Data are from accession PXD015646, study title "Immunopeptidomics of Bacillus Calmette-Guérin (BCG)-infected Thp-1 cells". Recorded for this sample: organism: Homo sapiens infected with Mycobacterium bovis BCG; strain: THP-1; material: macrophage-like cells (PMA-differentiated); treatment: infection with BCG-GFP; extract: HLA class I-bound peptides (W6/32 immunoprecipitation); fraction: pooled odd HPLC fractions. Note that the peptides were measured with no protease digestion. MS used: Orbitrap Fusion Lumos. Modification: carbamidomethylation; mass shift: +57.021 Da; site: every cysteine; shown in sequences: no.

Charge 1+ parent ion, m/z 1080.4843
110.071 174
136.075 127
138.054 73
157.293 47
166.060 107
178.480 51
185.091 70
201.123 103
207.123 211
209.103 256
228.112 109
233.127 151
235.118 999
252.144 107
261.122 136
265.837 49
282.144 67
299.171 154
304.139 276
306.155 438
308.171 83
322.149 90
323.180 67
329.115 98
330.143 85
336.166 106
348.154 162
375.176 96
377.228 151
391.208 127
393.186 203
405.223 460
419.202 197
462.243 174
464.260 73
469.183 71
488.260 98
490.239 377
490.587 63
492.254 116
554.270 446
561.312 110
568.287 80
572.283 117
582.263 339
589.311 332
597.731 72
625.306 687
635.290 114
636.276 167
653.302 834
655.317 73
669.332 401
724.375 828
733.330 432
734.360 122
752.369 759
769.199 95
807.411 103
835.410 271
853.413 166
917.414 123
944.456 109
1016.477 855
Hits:
- YPSPHAVM[Oxidation]Y	99%
Molecular formula: C50H69N11O14S
Precursor error: +2.2 ppm
Observed mass: 1079.477 Da
Stretches of unproven order: M8-Y9
Fragment assignments:
110.071 174 immonium H
136.075 127 immonium Y
138.054 73 n/a
157.293 47 n/a
166.060 107 n/a
178.480 51 n/a
185.091 70 n/a
201.123 103 n/a
207.123 211 n/a
209.103 256 n/a
228.112 109 n/a
233.127 151 a2
235.118 999 n/a
252.144 107 n/a
261.122 136 b2
265.837 49 n/a
282.144 67 internal PSP
299.171 154 n/a
304.139 276 internal SPH-H2O
306.155 438 internal PHA
308.171 83 internal HAV
322.149 90 internal SPH
323.180 67 n/a
329.115 98 y2
330.143 85 n/a
336.166 106 n/a
348.154 162 b3
375.176 96 n/a
377.228 151 n/a
391.208 127 n/a
393.186 203 internal SPHA
405.223 460 internal PHAV
419.202 197 internal PSPH
462.243 174 n/a
464.260 73 n/a
469.183 71 n/a
488.260 98 n/a
490.239 377 internal PSPHA
490.587 63 n/a
492.254 116 n/a
554.270 446 a5
561.312 110 n/a
568.287 80 n/a
572.283 117 y5-CH4SO
582.263 339 b5
589.311 332 internal PSPHAV
597.731 72 n/a
625.306 687 a6
635.290 114 b6-H2O
636.276 167 y5
653.302 834 b6
655.317 73 n/a
669.332 401 y6-CH4SO
724.375 828 a7
733.330 432 y6
734.360 122 b7-H2O
752.369 759 b7
769.199 95 n/a
807.411 103 n/a
835.410 271 b8-CH4SO
853.413 166 y8-CH4SO
917.414 123 y8
944.456 109 n/a
1016.477 855 p-CH4SO